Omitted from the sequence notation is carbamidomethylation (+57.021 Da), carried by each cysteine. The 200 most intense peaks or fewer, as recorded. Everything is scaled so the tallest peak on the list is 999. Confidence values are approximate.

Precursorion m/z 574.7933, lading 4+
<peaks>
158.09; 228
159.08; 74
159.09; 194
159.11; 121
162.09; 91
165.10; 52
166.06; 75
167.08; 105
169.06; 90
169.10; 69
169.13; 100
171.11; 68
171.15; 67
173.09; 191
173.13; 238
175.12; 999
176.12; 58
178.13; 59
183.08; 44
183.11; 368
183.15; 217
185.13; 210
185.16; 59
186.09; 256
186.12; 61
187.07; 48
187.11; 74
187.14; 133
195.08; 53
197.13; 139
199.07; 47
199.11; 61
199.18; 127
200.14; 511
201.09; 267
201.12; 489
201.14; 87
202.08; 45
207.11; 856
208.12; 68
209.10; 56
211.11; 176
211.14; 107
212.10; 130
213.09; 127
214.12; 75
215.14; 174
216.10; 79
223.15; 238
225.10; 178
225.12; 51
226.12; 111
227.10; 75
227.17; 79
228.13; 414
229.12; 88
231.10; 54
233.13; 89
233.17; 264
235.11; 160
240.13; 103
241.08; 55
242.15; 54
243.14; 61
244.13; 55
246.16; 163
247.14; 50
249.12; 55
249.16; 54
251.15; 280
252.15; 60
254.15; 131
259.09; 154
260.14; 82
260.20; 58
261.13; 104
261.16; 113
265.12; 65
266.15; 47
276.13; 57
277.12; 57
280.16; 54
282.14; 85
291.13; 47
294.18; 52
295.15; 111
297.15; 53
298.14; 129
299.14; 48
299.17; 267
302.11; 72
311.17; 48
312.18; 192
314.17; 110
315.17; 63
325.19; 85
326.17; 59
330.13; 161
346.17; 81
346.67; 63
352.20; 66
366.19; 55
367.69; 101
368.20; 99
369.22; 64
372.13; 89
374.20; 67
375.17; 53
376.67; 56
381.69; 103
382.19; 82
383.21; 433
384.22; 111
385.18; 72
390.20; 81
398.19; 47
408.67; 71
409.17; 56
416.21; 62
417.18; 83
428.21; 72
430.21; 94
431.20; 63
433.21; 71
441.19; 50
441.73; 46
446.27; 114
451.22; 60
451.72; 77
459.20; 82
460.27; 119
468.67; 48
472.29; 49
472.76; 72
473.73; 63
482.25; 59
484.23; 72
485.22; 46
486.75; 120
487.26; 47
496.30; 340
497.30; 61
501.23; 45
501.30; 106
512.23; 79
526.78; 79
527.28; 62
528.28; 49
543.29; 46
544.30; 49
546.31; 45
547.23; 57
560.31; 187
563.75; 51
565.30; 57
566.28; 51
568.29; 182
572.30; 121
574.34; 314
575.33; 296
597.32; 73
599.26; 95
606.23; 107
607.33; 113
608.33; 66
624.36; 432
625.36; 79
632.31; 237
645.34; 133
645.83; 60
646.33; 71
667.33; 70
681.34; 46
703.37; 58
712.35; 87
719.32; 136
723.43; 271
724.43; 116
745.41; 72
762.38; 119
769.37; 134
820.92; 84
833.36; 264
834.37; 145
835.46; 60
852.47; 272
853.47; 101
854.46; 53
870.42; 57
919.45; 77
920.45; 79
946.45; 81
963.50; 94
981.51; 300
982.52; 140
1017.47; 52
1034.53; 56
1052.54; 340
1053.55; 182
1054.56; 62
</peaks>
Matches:
1. SFSHM[Oxidation]LNLANLAEEVQIAHR - firm, 99%
Mods: oxidation on M5; Theoretical neutral mass: 2295.1430 Da; Error: +0.5 ppm; Matched intensity: 36%
Fragment annotation:
y1-17: 158.09
y1: 175.12
y1 isotope: 176.12
a2: 207.11
a2 isotope: 208.12
b2: 235.11
y2-17: 295.15
NLA internal: 299.17
y2: 312.18
LAE internal: 314.17
AEE internal: 330.13
y3-17: 366.19
SHM[Oxidation] internal: 372.13
M[Oxidation]LN internal: 375.17
y3: 383.21
y3 isotope: 384.22
b7-17(2+): 408.67
b7-17(2+) isotope: 409.17
b7(2+): 417.18
NLAE internal: 428.21
a4: 431.20
b4-18: 441.19
b4: 459.20
y8-18(2+): 482.25
SHM[Oxidation]L internal: 485.22
y4: 496.30
y4 isotope: 497.30
HM[Oxidation]LN internal: 512.23
y9(2+): 526.78
y9(2+) isotope: 527.28
b5: 606.23
y5-17: 607.33
y5-17 isotope: 608.33
y5: 624.36
y5 isotope: 625.36
b6: 719.32
y6: 723.43
y6 isotope: 724.43
b7: 833.36
b7 isotope: 834.37
y7: 852.47
y7 isotope: 853.47
b8: 946.45
y8-18: 963.50
y8: 981.51
y8 isotope: 982.52
b9: 1017.47
y9-18: 1034.53
y9: 1052.54
y9 isotope: 1053.55
y9 2nd isotope: 1054.56

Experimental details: Digestion was done with trypsin. The experiment used HCD for fragmentation.